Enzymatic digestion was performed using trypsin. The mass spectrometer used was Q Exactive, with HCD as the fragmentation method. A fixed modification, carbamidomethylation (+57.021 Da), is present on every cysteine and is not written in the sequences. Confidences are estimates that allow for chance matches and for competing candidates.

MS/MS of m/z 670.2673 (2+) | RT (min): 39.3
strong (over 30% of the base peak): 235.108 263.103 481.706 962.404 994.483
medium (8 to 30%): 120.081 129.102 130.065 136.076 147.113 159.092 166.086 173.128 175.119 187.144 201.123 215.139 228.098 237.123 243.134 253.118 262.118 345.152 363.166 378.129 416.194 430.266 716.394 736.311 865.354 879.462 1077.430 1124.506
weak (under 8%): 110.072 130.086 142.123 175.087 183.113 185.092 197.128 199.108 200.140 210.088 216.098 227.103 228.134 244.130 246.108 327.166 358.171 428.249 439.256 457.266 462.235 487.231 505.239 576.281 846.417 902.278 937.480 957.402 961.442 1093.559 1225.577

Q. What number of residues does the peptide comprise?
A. 10 residues in total.

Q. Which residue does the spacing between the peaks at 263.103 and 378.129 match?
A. Gap 115.026: aspartate (D), residue mass 115.027.

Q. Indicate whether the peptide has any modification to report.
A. Negative.

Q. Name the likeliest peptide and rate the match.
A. DFDPECNWEK (99%)

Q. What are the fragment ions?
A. imm F at 120.081 | y1-H2O at 129.102 | y1-NH3 at 130.086 | y1 at 147.113 | imm W at 159.092 | int. PE-CO at 199.108 | int. PE at 227.103 | a2 at 235.108 | b2 at 263.103 | b3 at 378.129 | y3 at 462.235 | y7++ at 481.706 | y4 at 576.281 | y5 at 736.311 | y6 at 865.354 | y7 at 962.404 | y8 at 1077.430

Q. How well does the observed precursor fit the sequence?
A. The expected m/z is 670.2666, making the error +1.0 ppm.

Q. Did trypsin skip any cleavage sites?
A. No, none.